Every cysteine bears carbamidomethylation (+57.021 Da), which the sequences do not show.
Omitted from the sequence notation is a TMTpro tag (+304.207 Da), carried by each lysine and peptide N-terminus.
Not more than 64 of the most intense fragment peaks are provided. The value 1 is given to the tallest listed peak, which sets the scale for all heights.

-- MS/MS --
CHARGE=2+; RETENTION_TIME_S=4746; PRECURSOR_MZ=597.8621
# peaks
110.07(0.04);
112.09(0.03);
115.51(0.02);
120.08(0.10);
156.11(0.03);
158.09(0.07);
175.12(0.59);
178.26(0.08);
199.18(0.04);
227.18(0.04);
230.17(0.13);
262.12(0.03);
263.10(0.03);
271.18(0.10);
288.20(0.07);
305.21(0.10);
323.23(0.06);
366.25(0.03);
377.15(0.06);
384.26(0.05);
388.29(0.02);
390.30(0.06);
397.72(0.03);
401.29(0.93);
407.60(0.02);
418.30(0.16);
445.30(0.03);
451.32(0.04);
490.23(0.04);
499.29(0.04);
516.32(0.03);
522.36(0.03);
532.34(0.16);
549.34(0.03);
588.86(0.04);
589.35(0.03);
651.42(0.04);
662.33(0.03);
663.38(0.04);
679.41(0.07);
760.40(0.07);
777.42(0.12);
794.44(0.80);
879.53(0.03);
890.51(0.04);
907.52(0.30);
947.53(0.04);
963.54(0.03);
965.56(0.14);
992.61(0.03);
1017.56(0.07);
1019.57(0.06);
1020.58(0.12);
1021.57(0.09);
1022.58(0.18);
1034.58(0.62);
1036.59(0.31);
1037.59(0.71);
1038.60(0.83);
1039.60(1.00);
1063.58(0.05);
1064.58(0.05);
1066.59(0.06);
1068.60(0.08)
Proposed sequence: LNFDLLR - 0.99
Modifications: only the fixed ones
Molecular formula: C49[13C]7H92N12[15N]2O14
Calculated monoisotopic mass: 1193.7093 Da
Intensity explained: 45%
Backbone bonds with an ion: 6 of 6
Source protein: Myosin-binding protein C, cardiac-type (Mybpc3, O70468)
Protein's organism: Mus musculus
Residues whose order the peaks leave open: none
Assigned peaks: 175.12 [y1], 288.20 [y2], 401.29 [y3], 516.32 [y4], 663.38 [y5], 777.42 [y6], 418.30 [b1], 532.34 [b2], 679.41 [b3], 794.44 [b4], 907.52 [b5], 158.09 [y1-NH3], 271.18 [y2-NH3], 384.26 [y3-NH3], 499.29 [y4-NH3], 760.40 [y6-NH3], 390.30 [a1], 651.42 [a3], 879.53 [a5], 588.86 [precursor-H2O²⁺], 589.35 [precursor-NH3²⁺], 199.18 [internal-LL-CO], 227.18 [internal-LL], 262.12 [internal-NF], 263.10 [internal-FD], 377.15 [internal-NFD], 490.23 [internal-NFDL], 112.09 [Imm-R-NH3], 120.08 [Imm-F], 305.21 [whole tag]

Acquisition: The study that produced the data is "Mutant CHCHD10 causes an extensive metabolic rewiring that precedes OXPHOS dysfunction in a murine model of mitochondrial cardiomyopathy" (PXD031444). In terms of species, the sample is from Mus musculus. Sample details: material: heart. Proteins were digested with trypsin. Fragment spectra were generated by HCD and measured on Orbitrap Fusion Lumos.